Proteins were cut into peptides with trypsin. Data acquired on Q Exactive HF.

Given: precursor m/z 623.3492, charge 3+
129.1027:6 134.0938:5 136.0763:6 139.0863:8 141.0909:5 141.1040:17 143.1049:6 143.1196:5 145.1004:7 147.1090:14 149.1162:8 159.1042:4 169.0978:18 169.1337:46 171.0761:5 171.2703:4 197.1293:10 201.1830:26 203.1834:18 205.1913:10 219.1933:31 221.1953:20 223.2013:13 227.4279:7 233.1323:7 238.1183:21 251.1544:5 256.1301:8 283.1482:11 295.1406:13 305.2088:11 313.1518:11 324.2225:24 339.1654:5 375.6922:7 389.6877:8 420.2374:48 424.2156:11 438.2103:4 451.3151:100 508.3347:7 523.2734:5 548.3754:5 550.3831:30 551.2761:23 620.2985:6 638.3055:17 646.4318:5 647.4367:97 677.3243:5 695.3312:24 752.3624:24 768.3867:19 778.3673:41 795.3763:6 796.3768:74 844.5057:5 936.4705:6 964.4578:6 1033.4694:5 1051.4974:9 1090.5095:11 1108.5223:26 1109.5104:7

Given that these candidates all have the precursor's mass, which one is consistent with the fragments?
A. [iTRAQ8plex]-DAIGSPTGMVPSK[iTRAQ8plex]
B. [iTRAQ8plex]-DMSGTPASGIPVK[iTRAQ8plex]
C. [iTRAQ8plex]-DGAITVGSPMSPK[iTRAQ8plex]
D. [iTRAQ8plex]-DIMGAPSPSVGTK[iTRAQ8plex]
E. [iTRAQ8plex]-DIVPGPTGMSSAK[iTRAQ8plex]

The answer is [iTRAQ8plex]-DMSGTPASGIPVK[iTRAQ8plex], option B. Count of matched b and y ions: 2 for A, 12 for B, 3 for C, 2 for D and 2 for E.

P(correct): 0.99
Peak assignments: internal PA 169.0978 | internal PV-CO 169.1337 | internal PV 197.1293 | internal GTP-H2O 238.1183 | internal GTP 256.1301 | tag ion 305.2088 | internal PASG 313.1518 | y_3 2+ 324.2225 | b_1 420.2374 | y_1 451.3151 | y_2 550.3831 | b_2 551.2761 | b_3-H2O 620.2985 | b_3 638.3055 | y_3 647.4367 | b_4-H2O 677.3243 | b_4 695.3312 | a_5 768.3867 | b_5-H2O 778.3673 | b_5 796.3768 | a_7 936.4705 | b_7 964.4578 | b_8 1051.4974 | b_9-H2O 1090.5095 | b_9 1108.5223